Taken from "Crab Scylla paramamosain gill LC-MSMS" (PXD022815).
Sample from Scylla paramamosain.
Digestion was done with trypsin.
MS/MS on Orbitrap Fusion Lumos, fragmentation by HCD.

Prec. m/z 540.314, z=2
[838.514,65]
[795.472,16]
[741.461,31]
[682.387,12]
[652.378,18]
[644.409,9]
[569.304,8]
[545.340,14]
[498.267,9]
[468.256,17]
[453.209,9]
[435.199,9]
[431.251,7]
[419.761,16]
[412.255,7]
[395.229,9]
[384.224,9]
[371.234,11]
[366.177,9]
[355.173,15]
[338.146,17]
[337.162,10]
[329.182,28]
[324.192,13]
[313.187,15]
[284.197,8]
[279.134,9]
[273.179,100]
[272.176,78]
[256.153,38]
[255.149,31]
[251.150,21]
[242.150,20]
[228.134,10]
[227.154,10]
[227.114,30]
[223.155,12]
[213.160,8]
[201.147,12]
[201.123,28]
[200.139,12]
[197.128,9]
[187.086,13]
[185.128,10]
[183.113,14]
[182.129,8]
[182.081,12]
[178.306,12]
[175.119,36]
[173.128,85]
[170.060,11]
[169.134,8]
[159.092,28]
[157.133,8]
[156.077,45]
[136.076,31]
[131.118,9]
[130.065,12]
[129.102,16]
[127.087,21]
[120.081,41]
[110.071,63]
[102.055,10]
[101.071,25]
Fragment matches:
173.128  a2
110.071  immonium H
156.077  y1
227.114  y2
201.123  b2
329.182  b3
101.071  immonium Q
652.378  y6
468.256  y4
338.146  y3-NH3
355.173  y3
313.187  AIQ internal
183.113  b2-H2O
337.162  y3-H2O
384.224  AIQA internal
284.197  VLA internal
412.255  QVLA internal
Proposed peptide: SIQVLAIQAH
ID confidence: 99%
PTMs: none
Molecular formula: C48H82N14O14
Calculated monoisotopic mass: 1078.6135 Da
Intensity explained: 32%
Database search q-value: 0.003
Source protein: Transferrin-like domain-containing protein (O3P69_000894, A0AAW0UVA1)
Position in protein: 339-348
Specificity: one end was not made by the enzyme
Order not fixed by the main ion series: S1-I2, L5-A6